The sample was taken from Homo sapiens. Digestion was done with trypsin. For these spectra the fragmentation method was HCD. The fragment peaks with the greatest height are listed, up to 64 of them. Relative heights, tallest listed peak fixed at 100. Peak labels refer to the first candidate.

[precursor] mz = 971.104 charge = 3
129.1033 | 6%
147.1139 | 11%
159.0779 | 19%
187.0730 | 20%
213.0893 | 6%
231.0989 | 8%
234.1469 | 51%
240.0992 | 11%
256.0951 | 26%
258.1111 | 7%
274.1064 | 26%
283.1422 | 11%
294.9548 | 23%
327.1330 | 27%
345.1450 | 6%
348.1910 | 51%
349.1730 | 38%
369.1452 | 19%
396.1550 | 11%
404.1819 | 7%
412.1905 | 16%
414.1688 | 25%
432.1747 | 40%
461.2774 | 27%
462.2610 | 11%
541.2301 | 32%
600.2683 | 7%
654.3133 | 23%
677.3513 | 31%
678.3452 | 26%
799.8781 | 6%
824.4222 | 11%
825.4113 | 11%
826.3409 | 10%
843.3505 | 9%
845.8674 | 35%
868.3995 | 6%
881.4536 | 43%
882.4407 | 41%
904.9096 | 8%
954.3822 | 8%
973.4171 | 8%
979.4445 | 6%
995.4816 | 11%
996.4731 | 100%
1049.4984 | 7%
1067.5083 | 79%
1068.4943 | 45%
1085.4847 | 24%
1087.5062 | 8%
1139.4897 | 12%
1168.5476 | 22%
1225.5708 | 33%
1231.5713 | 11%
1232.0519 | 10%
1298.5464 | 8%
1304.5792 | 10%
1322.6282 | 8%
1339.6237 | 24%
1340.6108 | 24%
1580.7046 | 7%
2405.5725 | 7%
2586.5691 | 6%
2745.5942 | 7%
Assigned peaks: 147.1139 is y1, 234.1469 is y2, 348.1910 is y3, 461.2774 is y4, 677.3513 is y6, 824.4222 is y7, 996.4731 is y9, 1067.5083 is y10, 1168.5476 is y11, 1225.5708 is y12, 1339.6237 is y13, 187.0730 is b2, 274.1064 is b3, 345.1450 is b4, 432.1747 is b5, 600.2683 is b7, 843.3505 is b9, 1085.4847 is b11, 129.1033 is y1-H2O, 979.4445 is y9-NH3, 1049.4984 is y10-H2O, 904.9096 is y17-H2O^2+, 1231.5713 is y23-H2O^2+, 1232.0519 is y23-NH3^2+, 256.0951 is b3-H2O, 327.1330 is b4-H2O, 414.1688 is b5-H2O, 954.3822 is b10-H2O, 1298.5464 is b13-NH3, 159.0779 is a2, 404.1819 is a5, 213.0893 is internal TE-H2O, 231.0989 is internal TE, 240.0992 is internal EQ-H2O, 258.1111 is internal EQ, 283.1422 is internal PAN, 541.2301 is internal PANEE, 654.3133 is internal PANEEI
Best match: GESASPANEEITEEQNGTAN(+0.98)GFSEINSK, 0.98
Modified residues: deamidation on N20; Chemical formula: C118H183N33O53; Calculated monoisotopic mass: 2910.2639 Da; Explained intensity: 65%; Bonds covered: 18 of 27; Protein's organism: Homo sapiens; Observed mass: 2910.290 Da; Residues the ladder does not order: G1-E2, P6-A7, N8-E9, E10-I11, T12-Q15, N20-G21, S23-E24